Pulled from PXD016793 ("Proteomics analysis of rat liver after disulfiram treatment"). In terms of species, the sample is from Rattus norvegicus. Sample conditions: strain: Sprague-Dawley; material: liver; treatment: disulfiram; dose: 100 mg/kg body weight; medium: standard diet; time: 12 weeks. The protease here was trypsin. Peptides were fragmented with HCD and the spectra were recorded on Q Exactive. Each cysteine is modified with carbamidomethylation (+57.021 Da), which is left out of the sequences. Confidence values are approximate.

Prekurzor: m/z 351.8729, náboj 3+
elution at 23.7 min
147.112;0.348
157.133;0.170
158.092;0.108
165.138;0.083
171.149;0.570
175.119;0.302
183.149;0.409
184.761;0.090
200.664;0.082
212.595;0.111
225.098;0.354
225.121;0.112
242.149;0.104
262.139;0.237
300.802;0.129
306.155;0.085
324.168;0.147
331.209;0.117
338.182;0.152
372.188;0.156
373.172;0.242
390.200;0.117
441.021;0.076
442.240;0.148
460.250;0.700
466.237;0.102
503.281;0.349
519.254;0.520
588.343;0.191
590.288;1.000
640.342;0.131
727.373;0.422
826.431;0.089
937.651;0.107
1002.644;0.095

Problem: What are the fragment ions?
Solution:
  727.373 y6
  503.281 y4
  147.112 y1
  373.172 y3-NH3
  262.139 y2
  372.188 y3-H2O
  338.182 internal SHL
  324.168 internal VSH
  640.342 y5
  390.200 y3
  466.237 internal SHLQ
  306.155 internal VSH-H2O

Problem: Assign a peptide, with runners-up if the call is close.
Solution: KVVSHLQDK
Reliability: 0.99

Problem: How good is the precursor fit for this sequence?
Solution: Expected m/z 351.8732; deviation -0.9 ppm.